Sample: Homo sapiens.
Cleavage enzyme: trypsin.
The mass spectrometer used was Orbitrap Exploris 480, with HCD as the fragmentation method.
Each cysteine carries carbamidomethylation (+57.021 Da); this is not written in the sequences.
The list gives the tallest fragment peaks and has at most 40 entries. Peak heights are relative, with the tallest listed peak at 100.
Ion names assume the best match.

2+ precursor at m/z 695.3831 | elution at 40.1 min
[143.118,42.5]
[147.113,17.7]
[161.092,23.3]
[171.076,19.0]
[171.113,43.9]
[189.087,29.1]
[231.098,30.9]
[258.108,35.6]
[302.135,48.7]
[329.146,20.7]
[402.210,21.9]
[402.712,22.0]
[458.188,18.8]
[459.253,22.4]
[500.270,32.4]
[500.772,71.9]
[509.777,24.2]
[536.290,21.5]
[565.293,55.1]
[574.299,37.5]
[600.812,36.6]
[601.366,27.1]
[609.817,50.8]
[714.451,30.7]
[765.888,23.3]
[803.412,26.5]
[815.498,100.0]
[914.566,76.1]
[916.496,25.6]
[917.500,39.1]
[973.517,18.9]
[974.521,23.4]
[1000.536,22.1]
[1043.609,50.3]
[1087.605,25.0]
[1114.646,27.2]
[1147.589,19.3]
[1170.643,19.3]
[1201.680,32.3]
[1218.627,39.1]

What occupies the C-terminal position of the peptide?
Lysine (K)

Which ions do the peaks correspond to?
147.113 y1 | 161.092 a2 | 171.076 b2-H2O | 189.087 b2 | 258.108 b3-H2O | 329.146 b4-H2O | 458.188 b5-H2O | 601.366 y5 | 714.451 y6 | 815.498 y7 | 914.566 y8 | 1043.609 y9 | 1114.646 y10 | 1201.680 y11

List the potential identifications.
TSSAEVTIQNVIK - near certain, 99%

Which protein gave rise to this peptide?
Adhesion G protein-coupled receptor E5 (ADGRE5, P48960), residues 291 to 303.

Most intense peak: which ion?
Peak m/z 815.498 -> y7: the last 7 residues (TIQNVIK), charge 1+.

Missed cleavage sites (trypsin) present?
No, none.